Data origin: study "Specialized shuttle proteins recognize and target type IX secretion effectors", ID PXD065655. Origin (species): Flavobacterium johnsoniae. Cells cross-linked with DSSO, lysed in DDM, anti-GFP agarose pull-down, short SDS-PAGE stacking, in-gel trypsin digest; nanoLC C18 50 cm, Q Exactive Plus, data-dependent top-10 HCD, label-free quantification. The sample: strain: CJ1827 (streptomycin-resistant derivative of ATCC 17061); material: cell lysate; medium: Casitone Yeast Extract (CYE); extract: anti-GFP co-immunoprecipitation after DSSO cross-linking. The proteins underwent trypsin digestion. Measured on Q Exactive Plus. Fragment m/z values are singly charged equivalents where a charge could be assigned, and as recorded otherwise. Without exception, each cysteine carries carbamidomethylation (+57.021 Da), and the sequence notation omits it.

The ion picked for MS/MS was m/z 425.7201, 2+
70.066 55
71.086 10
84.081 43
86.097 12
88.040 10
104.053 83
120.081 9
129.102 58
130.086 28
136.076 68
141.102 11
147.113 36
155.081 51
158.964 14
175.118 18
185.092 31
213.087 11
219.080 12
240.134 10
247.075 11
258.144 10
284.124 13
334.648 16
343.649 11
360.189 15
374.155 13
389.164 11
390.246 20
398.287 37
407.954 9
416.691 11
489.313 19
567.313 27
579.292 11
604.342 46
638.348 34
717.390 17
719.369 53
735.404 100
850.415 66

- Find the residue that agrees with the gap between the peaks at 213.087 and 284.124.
  The spacing comes out at 71.037. That corresponds to alanine (A), residue mass 71.037.

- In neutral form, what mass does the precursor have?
  It comes to 849.426 Da, via (m/z − 1.00728) × 2.

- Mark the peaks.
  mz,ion
70.066,imm. P
84.081,imm. K-NH3
88.040,a1
129.102,y1-H2O
130.086,y1-NH3
136.076,imm. Y
147.113,y1
185.092,a2
213.087,b2
258.144,y2-H2O
284.124,b3
567.313,y4
638.348,y5
717.390,y6-H2O
735.404,y6

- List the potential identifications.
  {"DPAYKEK": "99%"}